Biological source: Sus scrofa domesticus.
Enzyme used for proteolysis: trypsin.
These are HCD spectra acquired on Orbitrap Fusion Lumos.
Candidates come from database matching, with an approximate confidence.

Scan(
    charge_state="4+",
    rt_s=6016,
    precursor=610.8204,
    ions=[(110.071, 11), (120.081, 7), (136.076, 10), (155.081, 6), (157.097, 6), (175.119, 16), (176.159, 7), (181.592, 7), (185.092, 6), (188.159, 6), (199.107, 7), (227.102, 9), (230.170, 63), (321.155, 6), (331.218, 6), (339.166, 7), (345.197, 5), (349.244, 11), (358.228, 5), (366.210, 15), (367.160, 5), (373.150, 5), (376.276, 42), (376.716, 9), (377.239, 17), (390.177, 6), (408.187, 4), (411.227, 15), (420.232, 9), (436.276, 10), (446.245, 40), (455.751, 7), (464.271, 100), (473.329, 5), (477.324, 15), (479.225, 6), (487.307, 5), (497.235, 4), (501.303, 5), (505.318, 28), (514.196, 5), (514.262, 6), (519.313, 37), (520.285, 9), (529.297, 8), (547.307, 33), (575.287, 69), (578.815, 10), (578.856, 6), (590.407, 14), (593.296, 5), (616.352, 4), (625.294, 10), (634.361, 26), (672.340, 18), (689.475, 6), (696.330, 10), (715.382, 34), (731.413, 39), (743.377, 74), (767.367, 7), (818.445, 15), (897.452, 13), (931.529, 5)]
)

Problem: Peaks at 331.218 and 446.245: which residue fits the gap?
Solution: Subtraction gives 115.027, which matches the residue mass of aspartate (D) (115.027).

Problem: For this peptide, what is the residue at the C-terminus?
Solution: Lysine, written K.

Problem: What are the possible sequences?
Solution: {"[+229.1629]-TDEPAPGPSSAQAALSPEEK[+229.1629]": "very high, 99%"}

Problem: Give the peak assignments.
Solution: [(155.08, "PG internal"), (157.10, "PS-CO internal"), (185.09, "PS internal"), (199.11, "EP-CO internal"), (227.10, "EP internal"), (230.17, "intact tag"), (331.22, "b1"), (339.17, "PGPS internal"), (366.21, "y4^2"), (376.28, "y1"), (446.25, "b2"), (487.31, "y2-H2O"), (497.24, "PGPSSA internal"), (505.32, "y2"), (575.29, "b3"), (616.35, "y3-H2O"), (634.36, "y3"), (672.34, "b4"), (715.38, "a5"), (731.41, "y4"), (743.38, "b5"), (818.45, "y5"), (897.45, "b7"), (931.53, "y6")]